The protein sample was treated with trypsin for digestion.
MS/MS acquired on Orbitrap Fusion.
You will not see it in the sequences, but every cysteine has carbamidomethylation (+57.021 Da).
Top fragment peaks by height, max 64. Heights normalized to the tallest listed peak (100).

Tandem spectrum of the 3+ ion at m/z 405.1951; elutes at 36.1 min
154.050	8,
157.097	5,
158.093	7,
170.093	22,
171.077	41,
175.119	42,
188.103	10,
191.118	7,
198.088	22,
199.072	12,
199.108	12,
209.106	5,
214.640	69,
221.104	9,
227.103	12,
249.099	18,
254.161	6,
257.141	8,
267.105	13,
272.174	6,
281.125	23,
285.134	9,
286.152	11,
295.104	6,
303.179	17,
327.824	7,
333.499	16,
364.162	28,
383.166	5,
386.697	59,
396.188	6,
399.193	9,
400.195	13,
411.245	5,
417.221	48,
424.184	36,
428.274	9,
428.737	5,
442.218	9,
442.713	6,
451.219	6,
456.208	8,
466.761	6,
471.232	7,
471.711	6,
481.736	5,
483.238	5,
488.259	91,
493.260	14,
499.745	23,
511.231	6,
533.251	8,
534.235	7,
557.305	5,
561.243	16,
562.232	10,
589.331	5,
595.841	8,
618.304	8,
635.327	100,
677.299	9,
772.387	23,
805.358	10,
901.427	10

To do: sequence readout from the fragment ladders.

Precursor m/z = 405.1951, charge = 3+, neutral mass = 1212.563 Da.

From a start of water plus a proton (19.018), the y ions read from the C-terminal end:
y1 175.119: +156.101 = R
y2 303.179: +128.060 = Q
y3 417.221: +114.042 = N
y4 488.259: +71.038 = A
y5 635.327: +147.068 = F
y6 772.387: +137.060 = H
y7 901.427: +129.040 = E
Beyond the last y ion, up to the whole peptide (MH+): 312.14 = a gap (residues unknown)

From these steps alone: [gap 312.14]EHFANQR.

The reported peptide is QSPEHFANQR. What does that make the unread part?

The gap of 312.14 is QSP, calculated 312.143.
Its calculated mass is 1212.564 Da, and the precursor gives 1212.563.

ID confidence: high
Annotated peaks: y_5+ 635.327, y_4+ 488.259, y_6++ 386.697, y_3+ 417.221, y_1+ 175.119, b_4-H2O+ 424.184, internal-PEH 364.162, y_6+ 772.387, y_8++ 499.745, b_5-H2O++ 281.125, b_2-H2O+ 198.088, y_2+ 303.179, y_8+++ 333.499, b_5-H2O+ 561.243, y_3-NH3+ 400.195, internal-PE 227.103, internal-PE-CO 199.108, b_2-NH3+ 199.072, y_2-NH3+ 286.152, b_5-NH3+ 562.232, a_2+ 188.103, y_7+ 901.427, internal-HF 285.134, parent-H2O+++ 399.193, y_5-NH3+ 618.304, internal-HF-CO 257.141, b_8++ 456.208, y_1-NH3+ 158.093, y_4-NH3+ 471.232, y_7++ 451.219, b_9-H2O++ 511.231